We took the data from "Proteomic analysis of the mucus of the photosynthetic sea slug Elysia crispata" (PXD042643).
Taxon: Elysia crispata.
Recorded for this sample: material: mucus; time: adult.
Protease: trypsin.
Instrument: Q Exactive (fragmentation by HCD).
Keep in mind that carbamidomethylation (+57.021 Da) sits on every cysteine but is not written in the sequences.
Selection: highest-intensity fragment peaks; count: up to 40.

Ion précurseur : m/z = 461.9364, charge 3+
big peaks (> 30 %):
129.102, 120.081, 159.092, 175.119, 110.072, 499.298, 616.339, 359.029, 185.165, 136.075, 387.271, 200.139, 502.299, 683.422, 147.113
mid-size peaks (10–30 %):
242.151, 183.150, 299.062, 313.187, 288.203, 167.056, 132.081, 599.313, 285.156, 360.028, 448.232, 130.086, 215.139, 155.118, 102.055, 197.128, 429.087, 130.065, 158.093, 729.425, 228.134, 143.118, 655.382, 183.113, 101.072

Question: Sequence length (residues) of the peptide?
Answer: The peptide is 12 residues long.

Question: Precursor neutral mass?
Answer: 1382.787 Da, which is the difference m/z − 1.00728 multiplied by 3.

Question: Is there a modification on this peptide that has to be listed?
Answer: No modification to report.

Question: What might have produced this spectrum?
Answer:
  IKNGLEINDVIR - 0.98

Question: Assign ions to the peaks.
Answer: imm E = 102.06 | y1-NH3 = 158.09 | y1 = 175.12 | internal-NGL = 285.16 | y2 = 288.20 | y3 = 387.27 | y4 = 502.30 | y5-NH3 = 599.31 | y5 = 616.34 | b6 = 655.38 | y6 = 729.43